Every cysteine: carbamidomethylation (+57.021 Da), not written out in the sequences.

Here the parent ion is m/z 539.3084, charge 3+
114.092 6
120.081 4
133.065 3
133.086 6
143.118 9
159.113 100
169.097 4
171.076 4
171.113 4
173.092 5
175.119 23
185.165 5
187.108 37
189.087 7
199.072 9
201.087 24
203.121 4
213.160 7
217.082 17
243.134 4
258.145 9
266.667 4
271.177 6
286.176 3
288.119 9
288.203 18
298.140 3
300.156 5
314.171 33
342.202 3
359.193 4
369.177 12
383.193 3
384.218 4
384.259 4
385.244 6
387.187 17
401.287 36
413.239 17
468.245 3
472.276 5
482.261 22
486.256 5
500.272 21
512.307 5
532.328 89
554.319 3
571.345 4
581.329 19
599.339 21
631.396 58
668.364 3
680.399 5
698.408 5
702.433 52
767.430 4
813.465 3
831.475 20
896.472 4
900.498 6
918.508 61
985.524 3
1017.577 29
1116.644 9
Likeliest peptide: SVAELVVSEAVMLLR (0.99)
Chemical formula: C71H126N18O22S | Precursor error: +1.2 ppm | Explained intensity: 93% | Bond coverage: 13 of 14 | Source protein: D-3-phosphoglycerate dehydrogenase (serA4, Q0K308) | Location: 106-120 | Species: Cupriavidus necator | Precursor neutral mass: 1614.903 Da
Matched peaks:
143.12	internal VA-CO
159.11	a2
169.10	b2-H2O
171.11	internal VA
173.09	internal AE-CO
175.12	y1
185.17	internal LV-CO
187.11	b2
189.09	internal SE-CO
199.07	internal SE-H2O
201.09	internal AE
213.16	internal LV
217.08	internal SE
243.13	internal EL
258.15	b3
266.67	y4++
271.18	y2-NH3
286.18	internal VVS
288.12	internal SEA
288.20	y2
300.16	internal VAE
314.17	internal AEL
342.20	internal ELV
359.19	a4
369.18	b4-H2O
384.26	y3-NH3
387.19	b4
401.29	y3
413.24	internal VAEL
472.28	a5
482.26	b5-H2O
500.27	b5
532.33	y4
571.35	a6
581.33	b6-H2O
599.34	b6
631.40	y5
680.40	b7-H2O
698.41	b7
702.43	y6
767.43	b8-H2O
813.47	y7-H2O
831.48	y7
896.47	b9-H2O
900.50	y8-H2O
918.51	y8
985.52	b10
1017.58	y9
1116.64	y10

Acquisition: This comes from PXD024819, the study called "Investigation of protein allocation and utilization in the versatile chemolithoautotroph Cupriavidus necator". The biological source of the sample is Cupriavidus necator H16. Recorded for this sample: strain: H16 (DSM 428); genome: GCA_000009285.2; material: whole cells; setting: chemostat steady state; medium: minimal medium, ammonium limitation (fructose carbon source); dilution rate: 0.20 per hour. Protein cleavage by trypsin. Instrument = Q Exactive HF; fragmentation = HCD.